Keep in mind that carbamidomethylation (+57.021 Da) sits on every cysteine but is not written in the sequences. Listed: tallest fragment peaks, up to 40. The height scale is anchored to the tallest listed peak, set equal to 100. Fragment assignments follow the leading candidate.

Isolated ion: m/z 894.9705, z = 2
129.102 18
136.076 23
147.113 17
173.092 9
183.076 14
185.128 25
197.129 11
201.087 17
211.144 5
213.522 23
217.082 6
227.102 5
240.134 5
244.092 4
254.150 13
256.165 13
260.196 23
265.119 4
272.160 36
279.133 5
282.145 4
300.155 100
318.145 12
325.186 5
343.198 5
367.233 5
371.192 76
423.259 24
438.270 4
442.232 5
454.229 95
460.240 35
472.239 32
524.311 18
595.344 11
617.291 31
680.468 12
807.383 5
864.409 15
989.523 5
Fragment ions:
  129.10 y1-H2O
  136.08 imm(Y)
  147.11 y1
  185.13 b2
  256.17 b3
  438.27 b5-H2O
  442.23 y4-H2O
  460.24 y4
  807.38 y7
  864.41 y8
Matches:
* LAALSIQEVGPSYPSEK, fairly confident, 90%
Molecular formula: C80H129N19O27; Theoretical neutral mass: 1787.9305 Da; Precursor error: -2.3 ppm; Bond coverage: 6 of 16; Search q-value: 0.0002; From protein: Adenosine kinase (ADO1, P47143); Location: 319-335; Measured neutral mass: 1787.926 Da; Peptide ends: one end was not made by the enzyme; Order not fixed by the main ion series: L1-A2, L4-V9, P11-Y13, P14-E16

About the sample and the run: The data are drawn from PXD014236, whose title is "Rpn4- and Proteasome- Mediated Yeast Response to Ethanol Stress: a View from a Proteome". The sample originates from Saccharomyces cerevisiae. Sample conditions: medium: YPD. Proteolysis: trypsin. The experiment used Q Exactive HF as its mass spectrometer.